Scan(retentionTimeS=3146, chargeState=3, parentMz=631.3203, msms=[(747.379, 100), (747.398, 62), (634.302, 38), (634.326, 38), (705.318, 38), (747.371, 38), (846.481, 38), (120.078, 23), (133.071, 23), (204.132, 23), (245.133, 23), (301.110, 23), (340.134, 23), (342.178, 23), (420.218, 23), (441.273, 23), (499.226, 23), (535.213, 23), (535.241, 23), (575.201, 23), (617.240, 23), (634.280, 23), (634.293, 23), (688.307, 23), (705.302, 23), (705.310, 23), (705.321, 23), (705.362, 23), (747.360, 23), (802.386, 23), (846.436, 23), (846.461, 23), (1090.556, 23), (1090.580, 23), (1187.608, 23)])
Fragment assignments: y2 at 204.132, y4 at 420.218, y5 at 535.241, y6 at 634.302, y7 at 747.379, y8 at 846.461, y10 at 1090.580, y11 at 1187.608, b3 at 301.110, b6 at 705.321, b7 at 802.386, b5-NH3 at 575.201, b6-NH3 at 688.307, int. PF at 245.133, int. PPF at 342.178, imm. F at 120.078
Suggested sequence: ANDQYLPPFVIVDESGK
Posterior probability: 99%
Other contenders: -
Calculated monoisotopic mass: 1890.9363 Da; Bonds covered: 9 of 16; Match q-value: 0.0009; Protein: phosphoglycerate mutase (2,3-diphosphoglycerate-independent) (QYE76_055733, A0AAD8T1B4); Protein's organism: Lolium multiflorum

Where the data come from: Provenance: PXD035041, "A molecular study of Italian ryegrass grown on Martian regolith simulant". The sample was sourced from Lolium multiflorum. Sample conditions: material: root. The protease used was trypsin. Spectrometer: TripleTOF 6600.